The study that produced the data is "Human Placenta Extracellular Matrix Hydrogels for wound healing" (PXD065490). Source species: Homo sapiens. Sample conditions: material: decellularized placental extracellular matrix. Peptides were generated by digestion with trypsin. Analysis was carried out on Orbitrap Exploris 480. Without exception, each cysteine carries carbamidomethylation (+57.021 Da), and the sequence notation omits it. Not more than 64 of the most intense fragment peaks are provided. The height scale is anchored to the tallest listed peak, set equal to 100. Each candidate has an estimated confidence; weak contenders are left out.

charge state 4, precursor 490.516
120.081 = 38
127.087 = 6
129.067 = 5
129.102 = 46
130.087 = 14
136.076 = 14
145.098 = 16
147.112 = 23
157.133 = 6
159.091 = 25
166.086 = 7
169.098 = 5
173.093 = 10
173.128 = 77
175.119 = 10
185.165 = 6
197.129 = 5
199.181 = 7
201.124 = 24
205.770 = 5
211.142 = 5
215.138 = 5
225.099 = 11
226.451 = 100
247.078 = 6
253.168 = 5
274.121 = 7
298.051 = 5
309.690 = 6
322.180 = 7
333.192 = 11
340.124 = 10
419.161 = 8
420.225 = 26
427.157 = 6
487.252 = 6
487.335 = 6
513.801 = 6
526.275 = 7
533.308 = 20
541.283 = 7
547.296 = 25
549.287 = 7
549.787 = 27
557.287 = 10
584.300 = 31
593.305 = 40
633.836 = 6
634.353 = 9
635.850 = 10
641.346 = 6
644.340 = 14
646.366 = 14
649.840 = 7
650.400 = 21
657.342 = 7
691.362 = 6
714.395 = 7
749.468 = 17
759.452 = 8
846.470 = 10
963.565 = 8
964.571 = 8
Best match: LRYNVISHDSIQISWK (0.99)
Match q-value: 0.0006
Protein's organism: Homo sapiens
Order not shown by the fragments: L1-N4, H8-D9
Identified fragments: 129.102 = y1-H2O, 593.305 = b10^2+, 584.300 = b10-H2O^2+, 549.787 = b9^2+, 420.225 = y3, 547.296 = b4, 159.091 = imm. W, 147.112 = y1, 533.308 = y4, 644.340 = y5-NH3, 136.076 = imm. Y, 130.087 = y1-NH3, 646.366 = b5, 333.192 = y2, 557.287 = y9^2+, 340.124 = internal-SHD, 846.470 = b7, 759.452 = b6, 657.342 = y11^2+, 541.283 = b9-NH3^2+, 649.840 = b11^2+, 322.180 = y5-H2O^2+, 127.087 = b2-NH3^2+, 427.157 = internal-SHDS, 253.168 = b2-NH3